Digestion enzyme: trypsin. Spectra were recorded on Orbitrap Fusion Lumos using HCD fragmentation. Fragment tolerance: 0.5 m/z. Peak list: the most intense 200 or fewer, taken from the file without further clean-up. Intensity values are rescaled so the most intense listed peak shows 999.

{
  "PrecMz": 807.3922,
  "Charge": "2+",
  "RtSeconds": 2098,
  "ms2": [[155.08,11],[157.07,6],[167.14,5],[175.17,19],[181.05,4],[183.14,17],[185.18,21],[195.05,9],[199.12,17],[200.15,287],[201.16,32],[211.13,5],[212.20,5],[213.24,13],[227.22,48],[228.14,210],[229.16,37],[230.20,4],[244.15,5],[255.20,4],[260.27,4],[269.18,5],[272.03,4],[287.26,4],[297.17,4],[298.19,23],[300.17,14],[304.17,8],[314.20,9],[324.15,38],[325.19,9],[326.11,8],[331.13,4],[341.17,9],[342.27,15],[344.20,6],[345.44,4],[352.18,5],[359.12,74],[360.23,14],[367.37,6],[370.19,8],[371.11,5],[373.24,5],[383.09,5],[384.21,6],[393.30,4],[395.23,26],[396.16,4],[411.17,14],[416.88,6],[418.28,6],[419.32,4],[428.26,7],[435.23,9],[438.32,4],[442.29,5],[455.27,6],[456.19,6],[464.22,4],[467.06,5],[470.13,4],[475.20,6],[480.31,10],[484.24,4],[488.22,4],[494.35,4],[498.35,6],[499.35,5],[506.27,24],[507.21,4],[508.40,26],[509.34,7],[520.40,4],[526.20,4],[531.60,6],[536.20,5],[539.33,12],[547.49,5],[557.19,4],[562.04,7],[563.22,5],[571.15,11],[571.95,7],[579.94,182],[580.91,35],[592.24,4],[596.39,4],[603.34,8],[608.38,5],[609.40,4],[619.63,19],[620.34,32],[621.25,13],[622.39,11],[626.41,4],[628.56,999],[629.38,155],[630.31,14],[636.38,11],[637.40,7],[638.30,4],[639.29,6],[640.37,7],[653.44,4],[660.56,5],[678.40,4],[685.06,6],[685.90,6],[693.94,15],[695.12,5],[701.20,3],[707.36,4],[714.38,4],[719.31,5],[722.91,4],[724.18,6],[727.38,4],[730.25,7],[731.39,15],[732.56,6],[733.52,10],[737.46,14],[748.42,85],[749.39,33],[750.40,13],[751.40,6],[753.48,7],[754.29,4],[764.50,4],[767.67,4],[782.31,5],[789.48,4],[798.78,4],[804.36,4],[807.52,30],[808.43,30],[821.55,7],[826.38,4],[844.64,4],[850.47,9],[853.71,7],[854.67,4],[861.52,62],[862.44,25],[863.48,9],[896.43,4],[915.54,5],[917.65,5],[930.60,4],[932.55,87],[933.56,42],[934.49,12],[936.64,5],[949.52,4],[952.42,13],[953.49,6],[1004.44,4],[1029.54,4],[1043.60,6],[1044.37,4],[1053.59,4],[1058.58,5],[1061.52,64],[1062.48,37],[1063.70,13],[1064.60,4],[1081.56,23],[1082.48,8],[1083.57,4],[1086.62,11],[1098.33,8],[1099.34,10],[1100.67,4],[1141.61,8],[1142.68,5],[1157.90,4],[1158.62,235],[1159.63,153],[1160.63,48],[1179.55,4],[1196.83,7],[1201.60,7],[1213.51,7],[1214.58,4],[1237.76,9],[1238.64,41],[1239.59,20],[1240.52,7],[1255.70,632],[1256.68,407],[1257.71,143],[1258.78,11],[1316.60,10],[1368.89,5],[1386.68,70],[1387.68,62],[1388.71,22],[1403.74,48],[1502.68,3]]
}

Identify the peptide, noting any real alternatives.
NIMPPEAIQNAMER (99%)

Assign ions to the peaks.
  506.27 y4
  620.34 y5
  748.42 y6
  861.52 y7
  932.55 y8
  1061.52 y9
  1158.62 y10
  579.94 y10++
  1255.70 y11
  628.56 y11++
  1386.68 y12
  228.14 b2
  359.12 b3
  1238.64 y11-NH3
  200.15 a2
  360.23 b3 isotope
  507.21 y4 isotope
  621.25 y5 isotope
  749.39 y6 isotope
  862.44 y7 isotope
  933.56 y8 isotope
  1062.48 y9 isotope
  1159.63 y10 isotope
  1239.59 y11-NH3 isotope
  1256.68 y11 isotope
  1387.68 y12 isotope

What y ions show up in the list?
y4, y5, y6, y7, y8, y9, y10, y11 and y12.

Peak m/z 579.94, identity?
At m/z 579.94 the ion is y10++, which denotes the last 10 residues (PEAIQNAMER), charge 2+.

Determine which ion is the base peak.
The peak at m/z 628.56 is the ion y11++, which here means the last 11 residues (PPEAIQNAMER), charge 2+.